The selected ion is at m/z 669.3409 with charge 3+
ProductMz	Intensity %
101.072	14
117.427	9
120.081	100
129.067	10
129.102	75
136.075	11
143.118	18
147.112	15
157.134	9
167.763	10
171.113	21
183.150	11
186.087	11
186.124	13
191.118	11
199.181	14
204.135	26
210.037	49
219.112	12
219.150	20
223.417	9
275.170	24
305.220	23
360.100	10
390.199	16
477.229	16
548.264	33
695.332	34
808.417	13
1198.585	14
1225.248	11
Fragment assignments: F immonium (120.081); y1-18 (129.102); y7 (695.332); y6 (548.264); y2 (204.135); y3 (275.170); b2 (171.113); a2 (143.118); y5 (477.229); y4 (390.199); y1 (147.112); b12 (1198.585); internal GA-28 (101.072); y2-18 (186.124); y8 (808.417); internal FA (219.112); internal FA-28 (191.118); internal DDE (360.100); internal GA (129.067)
First choice: LGDDEDLKGAALLFASDAGK (0.90)
Mods: none | Monoisotopic mass: 2005.0004 Da | Error: +0.2 ppm | Matched intensity: 72% | Backbone bonds with an ion: 9 of 19 | Protein: SDR family oxidoreductase (H16_A1531, Q0KBF8) | Precursor neutral mass: 2005.001 Da | Residues the ladder does not order: L1-G2, D3-L12

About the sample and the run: Derived from Cupriavidus necator H16. The sample: strain: Re2058/pCB113 (derived from H16); material: promoter pull-down eluate from crude protein extract; medium: mineral salts medium with canola oil and urea; treatment: promoter DNA pull-down. enzyme=trypsin. What were the spectra measured on? Q Exactive HF. Charge deconvolution was applied to those fragments whose charge was readable.